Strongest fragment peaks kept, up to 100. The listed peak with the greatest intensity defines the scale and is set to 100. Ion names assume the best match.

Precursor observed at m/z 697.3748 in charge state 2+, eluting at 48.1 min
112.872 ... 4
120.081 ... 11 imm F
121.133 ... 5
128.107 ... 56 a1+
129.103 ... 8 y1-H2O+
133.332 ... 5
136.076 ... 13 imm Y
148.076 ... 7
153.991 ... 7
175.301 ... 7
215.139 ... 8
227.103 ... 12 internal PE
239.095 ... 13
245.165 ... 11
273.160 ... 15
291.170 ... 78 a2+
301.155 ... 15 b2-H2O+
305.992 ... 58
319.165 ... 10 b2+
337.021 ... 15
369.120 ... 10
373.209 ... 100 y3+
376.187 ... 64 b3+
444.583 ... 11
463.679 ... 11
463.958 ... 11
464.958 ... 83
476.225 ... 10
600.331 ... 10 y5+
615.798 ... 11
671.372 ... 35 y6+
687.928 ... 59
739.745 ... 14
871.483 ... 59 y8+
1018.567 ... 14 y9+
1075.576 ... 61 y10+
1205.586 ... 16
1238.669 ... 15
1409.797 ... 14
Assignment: (ac)-LYGFTVANIPEK, secure
Mods: acetylation on the N-terminus; Formula: C66H100N14O19; Theoretical neutral mass: 1392.7289 Da; Explained intensity: 56%; Backbone bonds with an ion: 6 of 11; Residues whose order the peaks leave open: L1-Y2, T5-V6, N8-I9, P10-K12

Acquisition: The sample originates from Homo sapiens. The sample was digested using trypsin. The fragmentation method was HCD.